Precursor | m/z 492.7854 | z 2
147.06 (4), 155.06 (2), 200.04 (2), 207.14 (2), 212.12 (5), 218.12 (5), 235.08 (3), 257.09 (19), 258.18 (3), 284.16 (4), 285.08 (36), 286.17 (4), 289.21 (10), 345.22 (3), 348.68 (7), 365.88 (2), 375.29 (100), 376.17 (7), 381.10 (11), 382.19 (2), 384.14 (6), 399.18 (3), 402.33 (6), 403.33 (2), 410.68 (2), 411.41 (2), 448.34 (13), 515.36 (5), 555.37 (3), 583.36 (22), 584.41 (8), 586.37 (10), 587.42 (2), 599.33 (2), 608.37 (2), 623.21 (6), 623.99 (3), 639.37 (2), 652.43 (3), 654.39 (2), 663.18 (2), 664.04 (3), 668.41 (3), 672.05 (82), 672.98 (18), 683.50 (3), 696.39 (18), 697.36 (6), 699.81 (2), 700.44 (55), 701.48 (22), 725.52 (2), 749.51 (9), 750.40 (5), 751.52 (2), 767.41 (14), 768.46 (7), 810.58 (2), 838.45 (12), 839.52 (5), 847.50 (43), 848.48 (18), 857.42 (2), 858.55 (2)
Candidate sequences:
1. HFNAIIAAK - high, 99%
Chemical formula: C46H73N13O11
Explained intensity: 54%
Cleavages seen: 8 of 8
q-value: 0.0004
Neutral mass: 983.556 Da
Residues whose order the peaks leave open: none
Ions assigned:
y1 147.06
y2 218.12
a2 257.09
b2 285.08
y3 289.21
b3-H2O 381.10
b3 399.18
y4 402.33
y4 isotope 403.33
y5 515.36
b5 583.36
b5 isotope 584.41
y6 586.37
y6 isotope 587.42
a6 668.41
y7-NH3 683.50
b6 696.39
b6 isotope 697.36
y7 700.44
y7 isotope 701.48
b7-H2O 749.51
b7 767.41
b7 isotope 768.46
b8 838.45
b8 isotope 839.52
y8 847.50
y8 isotope 848.48

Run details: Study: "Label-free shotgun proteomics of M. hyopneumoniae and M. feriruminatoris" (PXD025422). Species in the dataset: Mesomycoplasma hyopneumoniae 232 and Mycoplasma feriruminatoris. The digestion used trypsin. Mass spectrometer LTQ Orbitrap Velos, fragmentation CID. MS2 resolution: low (0.5 m/z tolerance).